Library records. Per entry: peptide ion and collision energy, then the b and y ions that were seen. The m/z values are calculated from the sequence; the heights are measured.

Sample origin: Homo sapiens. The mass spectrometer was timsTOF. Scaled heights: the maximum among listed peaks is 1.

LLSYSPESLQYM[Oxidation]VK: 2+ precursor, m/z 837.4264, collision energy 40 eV
<peaks>
#1 1110.550: 1.00 "y9"
#2 990.514: 0.80 "b9"
#3 884.455: 0.23 "y7"
#4 797.423: 0.83 "y6"
#5 790.398: 0.70 "b7"
#6 564.303: 0.51 "b5"
#7 556.280: 0.56 "y4"
</peaks>

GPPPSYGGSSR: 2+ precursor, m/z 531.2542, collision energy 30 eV
<peaks>
#1 907.427: 1.00 "y9"
#2 810.374: 0.80 "y8"
#3 800.357: 0.24 "b9"
#4 713.325: 0.18 "b8"
#5 713.321: 0.28 "y7"
#6 626.289: 0.24 "y6"
#7 463.226: 0.29 "y5"
#8 349.187: 0.24 "b4"
#9 252.134: 0.25 "b3"
</peaks>

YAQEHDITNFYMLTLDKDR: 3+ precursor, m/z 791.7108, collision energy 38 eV
<peaks>
#1 1219.538: 0.56 "b10"
#2 1072.469: 0.39 "b9"
#3 991.524: 0.42 "y8"
#4 958.427: 0.90 "b8"
#5 941.462: 0.55 "y15 2+"
#6 872.932: 0.56 "y14 2+"
#7 860.484: 0.17 "y7"
#8 747.400: 0.44 "y6"
#9 708.353: 1.00 "y11 2+"
#10 646.352: 0.76 "y5"
#11 577.797: 0.64 "y9 2+"
#12 536.738: 0.97 "b9 2+"
#13 533.268: 0.54 "y4"
#14 429.193: 0.69 "b7 2+"
#15 418.241: 0.90 "y3"
#16 290.146: 0.62 "y2"
</peaks>

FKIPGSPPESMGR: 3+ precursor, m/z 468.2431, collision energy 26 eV
<peaks>
#1 917.415: 0.05 "y9"
#2 860.393: 0.04 "y8"
#3 773.361: 0.07 "y7"
#4 727.414: 0.05 "b7"
#5 676.308: 1.00 "y6"
#6 630.361: 0.14 "b6"
#7 579.255: 0.17 "y5"
#8 543.329: 0.06 "b5"
#9 507.737: 0.11 "y10 2+"
#10 486.307: 0.06 "b4"
#11 450.213: 0.25 "y4"
#12 389.255: 0.08 "b3"
#13 387.184: 0.17 "y7 2+"
#14 364.211: 0.14 "b7 2+"
#15 363.181: 0.13 "y3"
#16 338.658: 0.20 "y6 2+"
#17 276.171: 0.10 "b2"
</peaks>

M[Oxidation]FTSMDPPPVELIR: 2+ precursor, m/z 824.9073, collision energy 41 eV
<peaks>
#1 1354.703: 0.32 "y12"
#2 1253.656: 0.41 "y11"
#3 1248.527: 0.17 "b11"
#4 1166.624: 0.19 "y10"
#5 1119.485: 0.37 "b10"
#6 1035.583: 0.94 "y9"
#7 1020.417: 0.19 "b9"
#8 920.556: 0.94 "y8"
#9 823.504: 0.66 "y7"
#10 729.258: 0.69 "b6"
#11 726.451: 0.34 "y6"
#12 629.398: 0.58 "y5"
#13 483.191: 0.42 "b4"
#14 401.287: 0.63 "y3"
#15 396.159: 0.39 "b3"
#16 295.111: 1.00 "b2"
</peaks>